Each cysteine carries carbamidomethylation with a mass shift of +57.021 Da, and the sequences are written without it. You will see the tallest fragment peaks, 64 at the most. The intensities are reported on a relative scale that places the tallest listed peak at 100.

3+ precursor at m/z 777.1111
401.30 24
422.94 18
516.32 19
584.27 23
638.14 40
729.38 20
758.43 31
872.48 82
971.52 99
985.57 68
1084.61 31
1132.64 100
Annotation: y6 (758.43), y7 (872.48), b8 (971.52), y8 (985.57), b9 (1084.61), y9 (1132.64)
Best hit: FLKPQDIEIIFINIEDLLR
Est. probability: 0.90
Theoretical neutral mass: 2328.3093 Da
Explained intensity: 74%
Protein: Proto-oncogene vav (VAV1, P15498)
Organism: Homo sapiens
Neutral mass: 2328.311 Da
Order not shown by the fragments: F1-E8, I14-R19

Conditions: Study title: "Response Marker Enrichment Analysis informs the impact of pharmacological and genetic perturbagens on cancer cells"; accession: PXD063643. Taxon: Homo sapiens. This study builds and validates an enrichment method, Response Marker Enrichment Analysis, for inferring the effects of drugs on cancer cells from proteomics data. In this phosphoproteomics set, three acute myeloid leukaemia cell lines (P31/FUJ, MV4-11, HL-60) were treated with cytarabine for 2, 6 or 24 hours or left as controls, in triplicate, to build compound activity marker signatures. The sample: strain: MV4-11; material: acute myeloid leukaemia cell line cells; health: acute myeloid leukaemia; extract: phosphopeptide enrichment (TiO2). Digested with trypsin. Run on Q Exactive.